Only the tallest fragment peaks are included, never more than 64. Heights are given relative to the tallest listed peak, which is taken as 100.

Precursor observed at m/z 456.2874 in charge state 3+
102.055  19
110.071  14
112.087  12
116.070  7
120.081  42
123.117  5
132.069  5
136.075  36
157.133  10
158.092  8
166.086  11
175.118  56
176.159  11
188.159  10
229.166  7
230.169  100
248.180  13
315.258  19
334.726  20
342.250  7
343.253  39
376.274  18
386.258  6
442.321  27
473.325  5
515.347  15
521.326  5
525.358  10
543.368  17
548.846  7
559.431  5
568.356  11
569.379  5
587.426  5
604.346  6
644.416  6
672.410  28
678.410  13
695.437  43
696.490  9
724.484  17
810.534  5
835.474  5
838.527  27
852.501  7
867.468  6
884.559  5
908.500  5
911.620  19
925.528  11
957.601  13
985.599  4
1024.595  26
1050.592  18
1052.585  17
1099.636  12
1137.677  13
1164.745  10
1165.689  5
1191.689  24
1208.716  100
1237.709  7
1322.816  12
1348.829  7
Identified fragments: {"y1+": 175.118, "y3+": 695.437, "y5+": 925.528, "y6+": 1024.595, "b1+": 343.253, "b2+": 442.321, "b3+": 543.368, "b4+": 672.410, "b5+": 835.474, "y1-NH3+": 158.092, "y2-NH3+": 515.347, "y3-NH3+": 678.410, "y5-NH3+": 908.500, "b3-H2O+": 525.358, "a1+": 315.258, "a4+": 644.416, "E immonium": 102.055, "R-NH3 immonium": 112.087, "Y immonium": 136.075, "whole tag": 230.169}
Best hit: (tmt)-IVTEYK(tmt)R (prob. 0.99)
PTMs: a TMT 6/10/11-plex tag on the N-terminus and a TMT 6/10/11-plex tag on K6; Matched intensity: 46%; Bonds covered: 6 of 6; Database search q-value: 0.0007; Source protein: Eukaryotic translation initiation factor 3 subunit G (v1g171563, A7SKE9)

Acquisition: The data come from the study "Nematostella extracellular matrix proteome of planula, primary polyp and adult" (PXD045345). The sample analysed here came from Nematostella vectensis. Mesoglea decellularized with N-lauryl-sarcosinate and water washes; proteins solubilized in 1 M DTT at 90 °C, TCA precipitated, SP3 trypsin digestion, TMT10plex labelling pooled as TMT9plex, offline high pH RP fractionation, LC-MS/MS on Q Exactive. The sample: material: decellularized mesoglea (extracellular matrix). Enzyme: trypsin. The mass spectrometer was Q Exactive.